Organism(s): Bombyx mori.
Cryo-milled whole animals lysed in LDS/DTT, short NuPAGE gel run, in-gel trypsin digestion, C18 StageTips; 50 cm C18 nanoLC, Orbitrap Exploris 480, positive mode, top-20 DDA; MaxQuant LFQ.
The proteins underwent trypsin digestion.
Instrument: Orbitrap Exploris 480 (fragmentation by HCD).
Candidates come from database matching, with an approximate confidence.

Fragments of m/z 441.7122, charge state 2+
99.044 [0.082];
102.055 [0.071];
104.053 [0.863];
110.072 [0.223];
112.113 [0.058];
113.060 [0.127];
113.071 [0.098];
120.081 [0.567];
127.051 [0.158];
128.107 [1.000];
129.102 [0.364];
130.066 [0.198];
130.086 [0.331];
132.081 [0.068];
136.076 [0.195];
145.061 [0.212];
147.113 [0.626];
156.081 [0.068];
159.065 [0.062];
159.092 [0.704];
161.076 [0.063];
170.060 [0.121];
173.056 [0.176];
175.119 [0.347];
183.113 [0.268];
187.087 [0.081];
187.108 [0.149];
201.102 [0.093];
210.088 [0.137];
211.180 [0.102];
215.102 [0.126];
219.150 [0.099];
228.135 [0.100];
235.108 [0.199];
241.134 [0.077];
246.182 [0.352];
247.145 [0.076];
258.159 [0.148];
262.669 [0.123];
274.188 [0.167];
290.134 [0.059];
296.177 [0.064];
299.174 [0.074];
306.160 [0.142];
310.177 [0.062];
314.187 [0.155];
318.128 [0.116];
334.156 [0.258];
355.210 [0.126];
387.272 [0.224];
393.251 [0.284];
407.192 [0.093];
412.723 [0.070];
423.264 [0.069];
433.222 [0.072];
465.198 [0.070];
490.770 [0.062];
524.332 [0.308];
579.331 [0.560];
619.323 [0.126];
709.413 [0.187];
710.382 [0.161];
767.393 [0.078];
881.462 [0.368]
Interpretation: DGMWFVK
Chance of being right: 0.99
Matched intensity: 41%; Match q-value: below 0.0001; Taxon: Bombyx mori; Observed mass: 881.410 Da
Peak annotations: 104.053: imm(M); 120.081: imm(F); 129.102: y1-H2O; 130.086: y1-NH3; 145.061: a2; 147.113: y1; 159.092: imm(W); 173.056: b2; 246.182: y2; 393.251: y3; 433.222: WFV internal; 465.198: MWF internal; 579.331: y4; 767.393: y6